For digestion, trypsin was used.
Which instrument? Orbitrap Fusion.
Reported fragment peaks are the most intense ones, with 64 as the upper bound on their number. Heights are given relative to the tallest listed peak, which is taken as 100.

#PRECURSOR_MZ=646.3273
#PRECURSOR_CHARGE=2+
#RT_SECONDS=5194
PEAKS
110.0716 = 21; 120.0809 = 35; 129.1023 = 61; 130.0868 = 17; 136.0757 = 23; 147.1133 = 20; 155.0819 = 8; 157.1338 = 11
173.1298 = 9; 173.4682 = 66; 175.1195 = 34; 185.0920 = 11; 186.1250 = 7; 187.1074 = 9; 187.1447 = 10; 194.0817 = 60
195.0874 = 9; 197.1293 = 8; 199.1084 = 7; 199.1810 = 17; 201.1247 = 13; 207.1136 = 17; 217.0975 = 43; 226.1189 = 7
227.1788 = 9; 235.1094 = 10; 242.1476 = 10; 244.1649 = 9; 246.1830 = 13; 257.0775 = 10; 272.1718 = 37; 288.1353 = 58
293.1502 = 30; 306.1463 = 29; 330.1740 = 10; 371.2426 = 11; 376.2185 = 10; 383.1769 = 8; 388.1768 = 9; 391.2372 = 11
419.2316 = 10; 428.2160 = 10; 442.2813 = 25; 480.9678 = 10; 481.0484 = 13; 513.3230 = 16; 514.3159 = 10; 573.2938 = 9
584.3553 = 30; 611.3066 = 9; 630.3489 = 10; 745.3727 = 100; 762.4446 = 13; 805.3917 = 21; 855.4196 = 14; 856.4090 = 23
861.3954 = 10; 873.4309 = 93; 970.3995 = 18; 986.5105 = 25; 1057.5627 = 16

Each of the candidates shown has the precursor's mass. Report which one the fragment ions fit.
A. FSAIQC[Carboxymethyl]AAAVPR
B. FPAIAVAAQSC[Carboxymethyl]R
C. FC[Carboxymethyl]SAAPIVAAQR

The answer is A.

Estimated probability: 99%
Assignments: 745.3727 (y7), 873.4309 (y8), 288.1353 (b3-H2O), 217.0975 (b2-H2O), 272.1718 (y2), 120.0809 (immonium F), 175.1195 (y1), 584.3553 (y6), 306.1463 (b3), 986.5105 (y9), 442.2813 (y4), 856.4090 (y8-NH3), 207.1136 (a2), 513.3230 (y5), 1057.5627 (y10), 371.2426 (y3), 391.2372 (a4), 235.1094 (b2), 419.2316 (b4), 197.1293 (internal VP)